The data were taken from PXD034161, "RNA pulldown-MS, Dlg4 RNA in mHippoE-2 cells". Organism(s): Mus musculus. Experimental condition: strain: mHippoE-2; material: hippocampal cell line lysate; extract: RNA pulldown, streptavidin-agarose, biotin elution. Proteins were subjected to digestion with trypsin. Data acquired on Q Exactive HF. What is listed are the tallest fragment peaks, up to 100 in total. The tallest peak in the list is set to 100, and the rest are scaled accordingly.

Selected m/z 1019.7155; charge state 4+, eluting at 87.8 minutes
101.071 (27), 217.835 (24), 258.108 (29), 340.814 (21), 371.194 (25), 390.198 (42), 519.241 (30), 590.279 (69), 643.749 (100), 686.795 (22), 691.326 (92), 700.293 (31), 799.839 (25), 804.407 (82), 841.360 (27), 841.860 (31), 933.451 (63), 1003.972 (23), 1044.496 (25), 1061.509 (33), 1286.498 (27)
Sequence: MEENQHSTAEELQATLQELSDQQQM(ox)VQELTAENEK
Estimated probability: 90%
Elemental formula: C165H267N47O69S2 | Calculated mass: 4074.8270 Da
Fragment assignments:
101.071 → Q immonium
258.108 → internal QE
371.194 → internal ELQ
390.198 → y(3)
519.241 → y(4)
590.279 → y(5)
643.749 → b(11)²⁺
691.326 → y(6)
700.293 → b(12)²⁺
799.839 → b(14)²⁺
804.407 → y(7)
841.360 → b(15)-H2O²⁺
841.860 → b(15)-NH3²⁺
933.451 → y(8)
1003.972 → y(17)²⁺
1061.509 → y(9)
1286.498 → b(11)